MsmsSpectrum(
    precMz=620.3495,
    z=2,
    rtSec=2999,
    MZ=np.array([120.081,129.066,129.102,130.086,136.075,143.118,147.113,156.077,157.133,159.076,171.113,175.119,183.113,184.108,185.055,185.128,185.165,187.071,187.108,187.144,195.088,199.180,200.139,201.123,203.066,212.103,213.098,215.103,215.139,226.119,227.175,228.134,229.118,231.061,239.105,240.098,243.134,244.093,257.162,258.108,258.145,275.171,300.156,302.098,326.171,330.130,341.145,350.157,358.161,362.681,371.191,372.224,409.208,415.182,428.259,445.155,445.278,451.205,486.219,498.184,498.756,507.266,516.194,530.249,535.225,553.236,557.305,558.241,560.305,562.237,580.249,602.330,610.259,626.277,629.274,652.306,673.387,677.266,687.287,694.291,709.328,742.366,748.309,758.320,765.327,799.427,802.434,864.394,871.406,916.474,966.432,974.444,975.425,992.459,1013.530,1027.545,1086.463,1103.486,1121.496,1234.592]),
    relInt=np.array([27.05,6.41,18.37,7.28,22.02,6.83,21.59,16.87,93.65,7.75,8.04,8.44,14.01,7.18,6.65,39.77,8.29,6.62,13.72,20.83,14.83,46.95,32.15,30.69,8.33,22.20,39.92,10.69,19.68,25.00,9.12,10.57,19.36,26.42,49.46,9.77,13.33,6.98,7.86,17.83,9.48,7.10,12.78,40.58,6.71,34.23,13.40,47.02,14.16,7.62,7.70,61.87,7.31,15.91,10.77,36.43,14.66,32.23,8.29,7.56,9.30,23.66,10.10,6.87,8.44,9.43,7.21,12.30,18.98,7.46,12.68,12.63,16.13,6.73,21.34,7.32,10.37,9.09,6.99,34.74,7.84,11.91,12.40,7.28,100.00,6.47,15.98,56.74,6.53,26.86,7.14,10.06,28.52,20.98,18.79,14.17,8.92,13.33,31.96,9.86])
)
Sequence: LLPNEIDGLQK
Probability: 0.90
Modifications: none; Elemental formula: C55H94N14O18; Theoretical neutral mass: 1238.6871 Da; Intensity explained: 14%; Bond coverage: 8 of 10; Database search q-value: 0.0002; Measured neutral mass: 1238.684 Da; Residues whose order the peaks leave open: G8-L9
Fragment annotation: 129.102 [y_1-H2O] | 130.086 [y_1-NH3] | 147.113 [y_1] | 199.180 [a_2] | 227.175 [b_2] | 257.162 [y_2-H2O] | 258.145 [y_2-NH3] | 275.171 [y_2] | 445.278 [y_4] | 498.756 [y_9-NH3 2+] | 507.266 [y_9 2+] | 560.305 [y_5] | 673.387 [y_6] | 802.434 [y_7] | 916.474 [y_8] | 1013.530 [y_9]

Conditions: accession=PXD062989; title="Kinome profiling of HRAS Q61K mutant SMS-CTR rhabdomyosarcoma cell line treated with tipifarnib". Species of origin: Homo sapiens. Conditions of this sample: strain: SMS-CTR; material: rhabdomyosarcoma cell line; genotype: HRAS Q61K mutant; extract: multiplexed kinase inhibitor bead enrichment. Proteolysis: trypsin. The fragmentation method was HCD, and the measurements were made on Q Exactive HF.